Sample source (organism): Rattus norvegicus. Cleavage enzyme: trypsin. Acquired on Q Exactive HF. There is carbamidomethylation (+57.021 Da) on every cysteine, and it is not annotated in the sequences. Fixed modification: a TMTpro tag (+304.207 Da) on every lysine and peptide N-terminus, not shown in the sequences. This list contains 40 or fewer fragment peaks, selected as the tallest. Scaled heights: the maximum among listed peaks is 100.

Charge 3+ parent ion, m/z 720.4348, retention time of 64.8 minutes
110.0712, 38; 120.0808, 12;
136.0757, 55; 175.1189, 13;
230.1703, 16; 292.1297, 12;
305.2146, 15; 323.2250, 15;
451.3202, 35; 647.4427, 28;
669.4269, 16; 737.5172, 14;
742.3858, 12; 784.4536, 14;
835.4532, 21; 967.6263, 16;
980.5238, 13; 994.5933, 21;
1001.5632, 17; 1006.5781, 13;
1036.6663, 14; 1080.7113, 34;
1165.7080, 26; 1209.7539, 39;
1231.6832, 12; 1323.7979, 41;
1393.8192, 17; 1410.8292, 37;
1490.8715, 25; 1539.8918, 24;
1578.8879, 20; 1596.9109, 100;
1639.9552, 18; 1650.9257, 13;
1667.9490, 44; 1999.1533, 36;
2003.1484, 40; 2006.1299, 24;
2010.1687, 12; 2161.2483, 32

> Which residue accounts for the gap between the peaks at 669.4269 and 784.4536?
They sit 115.0267 apart, and that matches asparagine (N) with deamidation (residue mass 115.0269).

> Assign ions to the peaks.
y1: 451.3202
y3: 669.4269
y4: 784.4536
y6: 994.5933
b1: 737.5172
b4: 1036.6663
b5: 1165.7080
b8: 1490.8715
immonium F: 120.0808
whole tag: 305.2146

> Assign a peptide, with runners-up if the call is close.
1) KAVEEPLN(+0.98)AFK: 0.99

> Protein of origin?
Isoform 2 of Leukocyte surface antigen CD47 (Cd47, P97829-2), residues 299 to 309 (shared; other genes: 1).